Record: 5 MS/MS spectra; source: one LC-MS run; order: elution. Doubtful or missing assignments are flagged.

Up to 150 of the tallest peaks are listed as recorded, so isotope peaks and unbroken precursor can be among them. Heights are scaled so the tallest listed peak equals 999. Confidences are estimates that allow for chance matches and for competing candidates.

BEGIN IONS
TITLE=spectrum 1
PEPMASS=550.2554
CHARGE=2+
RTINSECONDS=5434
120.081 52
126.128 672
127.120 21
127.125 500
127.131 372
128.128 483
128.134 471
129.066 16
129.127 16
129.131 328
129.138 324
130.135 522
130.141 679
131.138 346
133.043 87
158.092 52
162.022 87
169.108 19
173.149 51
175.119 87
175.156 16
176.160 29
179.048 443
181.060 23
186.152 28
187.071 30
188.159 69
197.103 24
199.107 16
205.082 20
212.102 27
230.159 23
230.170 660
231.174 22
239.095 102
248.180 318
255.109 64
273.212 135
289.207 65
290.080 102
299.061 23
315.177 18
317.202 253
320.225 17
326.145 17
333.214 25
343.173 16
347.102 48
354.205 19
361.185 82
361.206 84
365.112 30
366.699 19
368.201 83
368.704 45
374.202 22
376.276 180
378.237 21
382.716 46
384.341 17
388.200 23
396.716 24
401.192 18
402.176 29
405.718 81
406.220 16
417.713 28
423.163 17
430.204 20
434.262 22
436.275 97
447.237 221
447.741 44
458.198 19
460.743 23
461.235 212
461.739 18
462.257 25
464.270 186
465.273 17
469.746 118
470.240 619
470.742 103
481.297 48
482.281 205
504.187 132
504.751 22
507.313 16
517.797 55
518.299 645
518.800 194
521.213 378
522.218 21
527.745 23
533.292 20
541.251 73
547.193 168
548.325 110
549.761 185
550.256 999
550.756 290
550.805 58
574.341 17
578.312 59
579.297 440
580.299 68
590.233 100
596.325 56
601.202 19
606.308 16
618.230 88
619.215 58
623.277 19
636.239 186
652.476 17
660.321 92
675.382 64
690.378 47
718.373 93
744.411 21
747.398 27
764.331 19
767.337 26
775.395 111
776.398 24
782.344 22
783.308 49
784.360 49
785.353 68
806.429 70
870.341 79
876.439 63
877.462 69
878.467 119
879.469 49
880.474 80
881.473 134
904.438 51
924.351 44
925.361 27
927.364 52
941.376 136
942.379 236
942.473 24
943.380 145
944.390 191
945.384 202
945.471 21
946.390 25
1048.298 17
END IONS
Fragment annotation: y1 +C(+57.02) 179.05 | y3 +GE 365.11 | y4 +R 521.21 | y5 +N(+0.98) 636.24 | y6 +F 783.31 | b1 +(+229.16)-S 317.20 | b2 +F 464.27 | b3 +N(+0.98) 579.30 | b4^2 +R 368.20 | b5^2 +G 396.72 | b6^2 +E 461.24 | y2-18 290.08 | y3-18 347.10 | y4-17 504.19 | y5-18 618.23 | y5-17 619.22 | b4-17 718.37 | b5-17 775.40 | b5-17^2 388.20 | b6-17 904.44 | a1 289.21 | a2 436.28 | precursor-18^2 541.25 | precursor^2 550.26 | int RGE 343.17 | int N(+0.98)RGE 458.20 | immonium F 120.08 | immonium C(cam) 133.04 | whole tag 230.17 | reporter ion 126.13 | reporter ion 127.12 | reporter ion 127.13 | reporter ion 127.13 | reporter ion 128.13 | reporter ion 128.13 | reporter ion 129.13 | reporter ion 129.13 | reporter ion 129.14 | reporter ion 130.14 | reporter ion 130.14 | reporter ion 131.14 | whole tag iso1 231.17 | b4^2 iso1 368.70 | b6^2 iso1 461.74 | b2 iso1 465.27 | y4 iso1 522.22 | precursor^2 iso1 550.76 | b3 iso1 580.30 | b5-17 iso1 776.40
Matches:
- (+229.16)-SFN(+0.98)RGEC(+57.02) 0.99
Molecular formula: C42[13C]4H71N12[15N]O16S

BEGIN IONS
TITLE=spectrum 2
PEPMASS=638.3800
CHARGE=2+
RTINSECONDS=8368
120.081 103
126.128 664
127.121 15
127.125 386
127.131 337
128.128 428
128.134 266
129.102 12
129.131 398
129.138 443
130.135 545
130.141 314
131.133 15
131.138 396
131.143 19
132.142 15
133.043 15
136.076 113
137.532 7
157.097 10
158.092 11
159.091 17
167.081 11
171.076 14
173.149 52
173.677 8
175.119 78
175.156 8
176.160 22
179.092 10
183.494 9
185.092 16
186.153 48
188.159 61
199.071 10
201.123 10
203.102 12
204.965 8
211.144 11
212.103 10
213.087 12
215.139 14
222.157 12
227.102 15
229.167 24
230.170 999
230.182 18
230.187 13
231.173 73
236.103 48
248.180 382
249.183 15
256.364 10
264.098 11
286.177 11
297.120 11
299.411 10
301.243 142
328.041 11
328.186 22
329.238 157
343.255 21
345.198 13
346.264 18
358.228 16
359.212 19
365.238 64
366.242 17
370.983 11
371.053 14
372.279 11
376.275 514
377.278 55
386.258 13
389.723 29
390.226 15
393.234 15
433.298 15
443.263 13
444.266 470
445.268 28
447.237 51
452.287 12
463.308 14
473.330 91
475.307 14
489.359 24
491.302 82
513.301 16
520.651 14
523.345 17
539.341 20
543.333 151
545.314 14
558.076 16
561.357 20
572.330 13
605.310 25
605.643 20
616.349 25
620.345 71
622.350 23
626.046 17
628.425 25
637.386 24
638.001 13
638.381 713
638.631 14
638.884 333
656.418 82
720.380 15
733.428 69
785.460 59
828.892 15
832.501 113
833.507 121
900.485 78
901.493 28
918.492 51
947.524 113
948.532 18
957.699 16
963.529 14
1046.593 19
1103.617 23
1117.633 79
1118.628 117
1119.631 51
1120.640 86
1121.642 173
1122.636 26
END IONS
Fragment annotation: y1 +K(+229.16) 376.28 | y2 +D 491.30 | y3 +E 620.35 | y4 +L 733.43 | y5 +V 832.50 | y6 +D 947.52 | b1 +(+229.16)-V 329.24 | b2 +D 444.27 | b3 +V 543.33 | b4 +L 656.42 | b5 +E 785.46 | b6 +D 900.49 | a1 301.24 | a4 628.43 | precursor^2 638.38 | int DVL 328.19 | whole tag 230.17 | reporter ion 126.13 | reporter ion 127.12 | reporter ion 127.13 | reporter ion 127.13 | reporter ion 128.13 | reporter ion 128.13 | reporter ion 129.13 | reporter ion 129.14 | reporter ion 130.14 | reporter ion 130.14 | reporter ion 131.13 | reporter ion 131.14 | reporter ion 131.14 | reporter ion iso1 132.14 | whole tag iso1 231.17 | y1 iso1 377.28 | b2 iso1 445.27 | precursor^2 iso1 638.88 | y5 iso1 833.51 | b6 iso1 901.49 | y6 iso1 948.53
Matches:
- (+229.16)-VDVLEDK(+229.16) 0.50
- (+229.16)-VDVIEDK(+229.16) 0.50
The sequence fits with Ile and with Leu.

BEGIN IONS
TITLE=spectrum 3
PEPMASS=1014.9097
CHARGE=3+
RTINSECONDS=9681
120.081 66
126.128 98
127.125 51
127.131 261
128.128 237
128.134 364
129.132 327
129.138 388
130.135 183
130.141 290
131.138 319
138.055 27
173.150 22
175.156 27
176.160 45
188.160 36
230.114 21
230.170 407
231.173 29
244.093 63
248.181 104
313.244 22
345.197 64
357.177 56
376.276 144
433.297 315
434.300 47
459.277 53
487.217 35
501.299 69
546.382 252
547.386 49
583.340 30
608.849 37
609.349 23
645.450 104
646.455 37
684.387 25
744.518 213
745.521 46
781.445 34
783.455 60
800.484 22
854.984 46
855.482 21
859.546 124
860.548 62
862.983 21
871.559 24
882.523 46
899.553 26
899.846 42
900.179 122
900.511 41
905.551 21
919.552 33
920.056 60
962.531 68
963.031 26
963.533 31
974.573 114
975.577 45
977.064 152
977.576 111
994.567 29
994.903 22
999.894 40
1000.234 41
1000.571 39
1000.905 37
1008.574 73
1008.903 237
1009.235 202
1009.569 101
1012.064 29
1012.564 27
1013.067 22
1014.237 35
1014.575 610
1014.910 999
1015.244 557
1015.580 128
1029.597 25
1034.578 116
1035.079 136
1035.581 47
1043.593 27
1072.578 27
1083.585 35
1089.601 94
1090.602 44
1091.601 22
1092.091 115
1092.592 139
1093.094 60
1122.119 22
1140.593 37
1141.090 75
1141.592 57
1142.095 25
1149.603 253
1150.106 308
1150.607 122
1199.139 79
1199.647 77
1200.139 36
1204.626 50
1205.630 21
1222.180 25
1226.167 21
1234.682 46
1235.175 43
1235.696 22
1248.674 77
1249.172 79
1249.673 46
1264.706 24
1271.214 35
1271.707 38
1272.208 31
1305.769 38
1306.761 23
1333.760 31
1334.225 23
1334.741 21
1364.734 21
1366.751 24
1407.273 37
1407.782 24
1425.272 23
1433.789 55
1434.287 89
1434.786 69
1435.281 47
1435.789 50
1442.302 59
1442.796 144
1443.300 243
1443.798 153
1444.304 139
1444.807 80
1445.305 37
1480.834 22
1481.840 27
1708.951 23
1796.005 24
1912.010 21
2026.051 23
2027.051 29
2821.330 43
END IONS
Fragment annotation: y1 +K(+229.16) 376.28 | y2 +G 433.30 | y3 +I 546.38 | y4 +V 645.45 | y5 +V 744.52 | y6 +D 859.55 | y7 +D 974.57 | y8 +D 1089.60 | y9 +D 1204.63 | y10^2 +K(+229.16) 781.45 | y11 +F 1708.95 | y11^2 854.98 | y19^2 1271.21 | y20^3 +R 899.85 | b1 +(+229.16)-D 345.20 | b2 +R 501.30 | b5 +VTV 800.48 | b6 +V 899.55 | b10 1333.76 | b11 +F 1480.83 | b12^2 +K(+229.16) 919.55 | b13^2 +D 977.06 | b14^2 +D 1034.58 | b15^2 +D 1092.09 | b16^2 +D 1149.60 | b17^2 +V 1199.14 | b18^2 +V 1248.67 | y8-17 1072.58 | b3-17 583.34 | b4-17 684.39 | b5-17 783.46 | b6-17 882.52 | b7-17 1029.60 | b9-18^2 608.85 | b15-17^2 1083.59 | b16-18^2 1140.59 | b16-17^2 1141.09 | a6 871.56 | a10 1305.77 | precursor-18^3 1008.57 | precursor-17^3 1008.90 | precursor^3 1014.58 | immonium F 120.08 | whole tag 230.17 | reporter ion 126.13 | reporter ion 127.13 | reporter ion 127.13 | reporter ion 128.13 | reporter ion 128.13 | reporter ion 129.13 | reporter ion 129.14 | reporter ion 130.14 | reporter ion 130.14 | reporter ion 131.14 | whole tag iso1 231.17 | y2 iso1 434.30 | y3 iso1 547.39 | b9-18^2 iso1 609.35 | y4 iso1 646.46 | y5 iso1 745.52 | y11^2 iso1 855.48 | y6 iso1 860.55 | y20^3 iso1 900.18 | y20^3 iso2 900.51 | b12^2 iso1 920.06 | y7 iso1 975.58 | precursor-17^3 iso1 1009.24 | precursor-17^3 iso2 1009.57 | precursor^3 iso1 1014.91 | precursor^3 iso2 1015.24 | precursor^3 iso3 1015.58 | b14^2 iso1 1035.08 | b14^2 iso2 1035.58 | y8 iso1 1090.60 | y8 iso2 1091.60 | b15^2 iso1 1092.59 | b15^2 iso2 1093.09 | b16-17^2 iso1 1141.59 | b16-17^2 iso2 1142.10 | b16^2 iso1 1150.11 | b16^2 iso2 1150.61 | b17^2 iso1 1199.65 | b17^2 iso2 1200.14 | y9 iso1 1205.63 | b18^2 iso1 1249.17 | b18^2 iso2 1249.67 | y19^2 iso1 1271.71 | y19^2 iso2 1272.21 | a10 iso1 1306.76 | b11 iso1 1481.84
Matches:
- (+229.16)-DRVTVVFSTVFK(+229.16)DDDDVVIGK(+229.16) with an M+1 precursor 0.99
Molecular formula: C129[13C]12H228N29[15N]3O41

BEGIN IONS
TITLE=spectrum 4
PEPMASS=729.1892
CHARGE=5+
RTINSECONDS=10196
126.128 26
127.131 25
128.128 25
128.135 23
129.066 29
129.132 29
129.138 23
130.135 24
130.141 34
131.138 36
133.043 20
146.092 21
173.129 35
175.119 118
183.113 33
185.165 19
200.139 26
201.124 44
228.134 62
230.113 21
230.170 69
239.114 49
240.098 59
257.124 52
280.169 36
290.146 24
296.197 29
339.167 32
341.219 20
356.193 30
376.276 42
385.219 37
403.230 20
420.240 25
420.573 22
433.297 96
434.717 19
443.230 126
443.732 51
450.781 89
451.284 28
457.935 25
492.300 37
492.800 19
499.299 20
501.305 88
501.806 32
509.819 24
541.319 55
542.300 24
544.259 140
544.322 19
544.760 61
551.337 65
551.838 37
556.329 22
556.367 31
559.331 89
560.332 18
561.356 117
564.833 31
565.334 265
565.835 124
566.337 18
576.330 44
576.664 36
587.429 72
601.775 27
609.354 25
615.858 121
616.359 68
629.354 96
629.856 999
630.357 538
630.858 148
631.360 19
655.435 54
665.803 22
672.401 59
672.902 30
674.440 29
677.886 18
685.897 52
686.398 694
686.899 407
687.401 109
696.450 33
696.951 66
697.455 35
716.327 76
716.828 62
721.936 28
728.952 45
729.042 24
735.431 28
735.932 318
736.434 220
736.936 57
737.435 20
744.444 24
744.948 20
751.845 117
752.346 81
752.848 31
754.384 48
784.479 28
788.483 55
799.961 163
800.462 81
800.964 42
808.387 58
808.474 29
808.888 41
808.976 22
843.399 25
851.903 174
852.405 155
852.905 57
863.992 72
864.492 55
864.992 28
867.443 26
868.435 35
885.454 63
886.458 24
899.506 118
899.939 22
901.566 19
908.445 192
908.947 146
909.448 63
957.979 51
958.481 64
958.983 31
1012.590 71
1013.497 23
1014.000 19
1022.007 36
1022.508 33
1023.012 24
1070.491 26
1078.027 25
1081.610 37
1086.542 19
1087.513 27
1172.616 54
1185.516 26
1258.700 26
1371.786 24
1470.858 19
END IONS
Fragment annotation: y1 +R 175.12 | y2 +D 290.15 | y4 +LR 559.33 | y4^2 280.17 | y7 +NPD 885.45 | y7^2 443.23 | y9 +SD 1087.51 | y9^2 544.26 | y10^2 +D 601.78 | y11^2 +Q 665.80 | y12^2 +T 716.33 | y13^2 +A 751.85 | y14^2 +L 808.39 | y15^2 +S 851.90 | y16^2 +L 908.45 | y17^2 +V 957.98 | y18^2 +Q 1022.01 | b1 +(+229.16)-K(+229.16) 587.43 | b4^2 +PSE 450.78 | b5^2 +T 501.31 | b6^2 +Q 565.33 | b7 +E 1258.70 | b7^2 629.86 | b8 +L 1371.79 | b8^2 686.40 | b9 +V 1470.86 | b9^2 735.93 | b10^2 +Q 799.96 | b11^2 +Q 863.99 | y4-18 541.32 | y4-17 542.30 | y6-17 754.38 | y7-18 867.44 | y7-17 868.44 | y7-17^2 434.72 | y9-17 1070.49 | y10-17 1185.52 | y16-17^2 899.94 | y18-17^2 1013.50 | b5-18^2 492.30 | b6-18^2 556.33 | b8-17^2 677.89 | int LS-28 173.13 | int LS-18 183.11 | int VQ-28 200.14 | int LS 201.12 | int VQ 228.13 | int TQ 230.11 | int QQ 257.12 | int LVQ 341.22 | int VQQ 356.19 | int DLR 385.22 | whole tag 230.17 | reporter ion 126.13 | reporter ion 127.13 | reporter ion 128.13 | reporter ion 128.14 | reporter ion 129.13 | reporter ion 129.14 | reporter ion 130.14 | reporter ion 130.14 | reporter ion 131.14 | y7^2 iso1 443.73 | b4^2 iso1 451.28 | b5-18^2 iso1 492.80 | b5^2 iso1 501.81 | y9^2 iso1 544.76 | y4 iso1 560.33 | b6^2 iso1 565.84 | b6^2 iso2 566.34 | b7^2 iso1 630.36 | b7^2 iso2 630.86 | b7^2 iso3 631.36 | b8^2 iso1 686.90 | b8^2 iso2 687.40 | y12^2 iso1 716.83 | b9^2 iso1 736.43 | b9^2 iso2 736.94 | b9^2 iso3 737.44 | y13^2 iso1 752.35 | y13^2 iso2 752.85 | b10^2 iso1 800.46 | b10^2 iso2 800.96 | y14^2 iso1 808.89 | y15^2 iso1 852.41 | y15^2 iso2 852.91 | b11^2 iso1 864.49 | b11^2 iso2 864.99 | y7 iso1 886.46 | y16^2 iso1 908.95 | y16^2 iso2 909.45 | y17^2 iso1 958.48 | y17^2 iso2 958.98 | y18-17^2 iso1 1014.00 | y18^2 iso1 1022.51 | y18^2 iso2 1023.01
Matches:
- (+229.16)-K(+229.16)PSETQELVQQVLSLATQDSDNPDLRDR with an M+1 precursor 0.99
Molecular formula: C148[13C]8H260N42[15N]2O55

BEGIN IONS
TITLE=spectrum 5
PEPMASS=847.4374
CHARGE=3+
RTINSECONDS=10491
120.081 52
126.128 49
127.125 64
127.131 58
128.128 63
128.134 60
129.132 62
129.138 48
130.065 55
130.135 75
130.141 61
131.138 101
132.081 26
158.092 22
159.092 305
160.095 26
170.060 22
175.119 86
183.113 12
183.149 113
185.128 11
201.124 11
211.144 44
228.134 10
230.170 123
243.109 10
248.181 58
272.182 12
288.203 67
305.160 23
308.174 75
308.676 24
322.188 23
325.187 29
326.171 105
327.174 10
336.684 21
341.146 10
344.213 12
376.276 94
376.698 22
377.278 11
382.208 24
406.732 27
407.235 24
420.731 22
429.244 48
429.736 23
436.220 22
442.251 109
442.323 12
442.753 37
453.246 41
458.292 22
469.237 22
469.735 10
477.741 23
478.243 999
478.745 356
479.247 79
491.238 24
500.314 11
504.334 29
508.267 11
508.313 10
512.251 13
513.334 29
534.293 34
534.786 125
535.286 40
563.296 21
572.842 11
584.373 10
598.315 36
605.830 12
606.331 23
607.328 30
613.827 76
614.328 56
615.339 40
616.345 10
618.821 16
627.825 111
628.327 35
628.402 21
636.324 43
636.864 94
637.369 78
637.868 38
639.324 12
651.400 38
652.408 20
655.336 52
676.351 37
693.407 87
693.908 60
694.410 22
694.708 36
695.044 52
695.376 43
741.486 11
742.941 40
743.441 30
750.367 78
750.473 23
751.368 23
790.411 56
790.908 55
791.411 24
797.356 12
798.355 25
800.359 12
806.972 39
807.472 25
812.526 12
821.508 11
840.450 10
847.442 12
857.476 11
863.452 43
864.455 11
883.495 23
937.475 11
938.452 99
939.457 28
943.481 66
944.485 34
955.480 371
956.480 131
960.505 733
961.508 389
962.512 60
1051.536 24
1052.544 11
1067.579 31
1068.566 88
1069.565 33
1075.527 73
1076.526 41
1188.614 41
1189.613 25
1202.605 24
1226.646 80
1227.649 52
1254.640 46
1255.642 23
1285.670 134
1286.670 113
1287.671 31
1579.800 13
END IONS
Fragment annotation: y1 +R 175.12 | y2 +F 322.19 | y3 +W 508.27 | y5 +GA 636.32 | y6 +N 750.37 | y7 +L 863.45 | y8 +P 960.51 | y9 +D 1075.53 | y10 +L 1188.61 | y11 +P 1285.67 | b1 +(+229.16)-N 344.21 | b2 +R 500.31 | b3^2 +D 308.17 | b4^2 +G 336.68 | b6 +PA 840.45 | b6^2 420.73 | b7 +D 955.48 | b7^2 478.24 | b8 +I 1068.57 | b8^2 534.79 | b9 +W 1254.64 | b9^2 627.83 | b10^2 +P 676.35 | b12 +LD 1579.80 | b12^2 790.41 | y1-17 158.09 | y2-17 305.16 | y3-17 491.24 | y8-17 943.48 | b3-17 598.32 | b4-17 655.34 | b5-17^2 376.70 | b7-18 937.48 | b7-17 938.45 | b7-18^2 469.24 | b8-17 1051.54 | b9-18^2 618.82 | a9 1226.65 | int PL-28 183.15 | int PL 211.14 | int LN 228.13 | int NGA 243.11 | int PLN 325.19 | int PLD 326.17 | int DGPA 341.15 | int PLNG 382.21 | int PLNGA 453.25 | int DIWP 512.25 | int PLNGAW 639.32 | immonium F 120.08 | immonium W 159.09 | whole tag 230.17 | reporter ion 126.13 | reporter ion 127.13 | reporter ion 127.13 | reporter ion 128.13 | reporter ion 128.13 | reporter ion 129.13 | reporter ion 129.14 | reporter ion 130.14 | reporter ion 130.14 | reporter ion 131.14 | immonium W iso1 160.10 | b3^2 iso1 308.68 | int PLD iso1 327.17 | b7-18^2 iso1 469.74 | b7^2 iso1 478.75 | b7^2 iso2 479.25 | b8^2 iso1 535.29 | b9^2 iso1 628.33 | y6 iso1 751.37 | b12^2 iso1 790.91 | b12^2 iso2 791.41 | y7 iso1 864.46 | b7-17 iso1 939.46 | y8-17 iso1 944.49 | b7 iso1 956.48 | y8 iso1 961.51 | y8 iso2 962.51 | b8-17 iso1 1052.54 | b8 iso1 1069.57 | y9 iso1 1076.53 | y10 iso1 1189.61 | a9 iso1 1227.65 | b9 iso1 1255.64 | y11 iso1 1286.67 | y11 iso2 1287.67
Matches:
- (+229.16)-NRDGPADIWPLDPLNGAWFR with an M+1 precursor 0.99
Molecular formula: C114[13C]4H172N31[15N]O31

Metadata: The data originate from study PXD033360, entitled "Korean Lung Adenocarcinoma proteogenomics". Taxonomy: Homo sapiens. Sample conditions: material: lung tissue; clinical group: never-smoker lung adenocarcinoma without EGFR or ALK alteration; extract: tryptic peptides, high-pH reversed-phase fraction, global proteome; fraction: 7. Peptides were produced with trypsin as the protease. Instrument and fragmentation method: Q Exactive, HCD.